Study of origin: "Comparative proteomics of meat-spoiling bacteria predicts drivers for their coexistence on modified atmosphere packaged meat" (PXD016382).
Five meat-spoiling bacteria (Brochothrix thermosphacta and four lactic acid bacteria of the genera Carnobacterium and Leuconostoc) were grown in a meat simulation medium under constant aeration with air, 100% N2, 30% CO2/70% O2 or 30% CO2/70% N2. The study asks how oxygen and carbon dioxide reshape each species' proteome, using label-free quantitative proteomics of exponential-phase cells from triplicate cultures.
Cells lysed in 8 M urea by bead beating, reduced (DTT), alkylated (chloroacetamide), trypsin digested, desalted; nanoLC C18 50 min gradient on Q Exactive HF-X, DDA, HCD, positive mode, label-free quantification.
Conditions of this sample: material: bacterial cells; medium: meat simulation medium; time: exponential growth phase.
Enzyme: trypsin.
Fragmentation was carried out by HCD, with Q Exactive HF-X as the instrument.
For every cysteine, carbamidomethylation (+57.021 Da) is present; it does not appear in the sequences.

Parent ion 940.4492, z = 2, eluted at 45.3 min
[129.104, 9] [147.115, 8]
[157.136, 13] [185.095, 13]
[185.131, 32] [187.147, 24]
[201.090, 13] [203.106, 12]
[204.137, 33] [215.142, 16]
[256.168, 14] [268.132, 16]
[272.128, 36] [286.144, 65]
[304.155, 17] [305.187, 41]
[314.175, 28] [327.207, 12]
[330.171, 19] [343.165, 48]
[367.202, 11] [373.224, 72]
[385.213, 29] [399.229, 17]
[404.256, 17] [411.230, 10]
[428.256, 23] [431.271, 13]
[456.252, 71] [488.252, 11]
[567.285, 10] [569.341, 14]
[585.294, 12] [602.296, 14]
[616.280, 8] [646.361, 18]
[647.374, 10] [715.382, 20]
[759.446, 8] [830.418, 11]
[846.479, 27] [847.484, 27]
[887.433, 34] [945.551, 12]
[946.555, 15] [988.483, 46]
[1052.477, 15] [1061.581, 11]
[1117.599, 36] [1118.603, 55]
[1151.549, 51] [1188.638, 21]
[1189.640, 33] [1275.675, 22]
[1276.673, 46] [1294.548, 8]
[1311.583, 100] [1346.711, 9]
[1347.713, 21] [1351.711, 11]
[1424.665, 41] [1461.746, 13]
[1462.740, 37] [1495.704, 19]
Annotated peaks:
y(3) +PTR	373.224
y(4) +D	488.252
y(5) +N	602.296
y(6) +I	715.382
y(7) +D	830.418
y(8) +G	887.433
y(9) +T	988.483
y(10) +Y	1151.549
y(11) +C	1311.583
y(12) +I	1424.665
y(13) +A	1495.704
b(2) +IA	185.131
b(3) +E	314.175
b(4) +A	385.213
b(5) +A	456.252
b(6) +I	569.341
y(11)-17	1294.548
b(4)-18	367.202
a(2)	157.136
a(5)	428.256
int(AAI)	256.168
int(AEA)	272.128
int(GDI)	286.144
int(DIN)	343.165
Candidates, best first: {"IAEAAICYTGDINDPTR": "fairly confident, 90%"}
Chemical formula: C79H126N22O29S; Monoisotopic mass: 1878.8782 Da; Explained intensity: 51%; Bond coverage: 13 of 16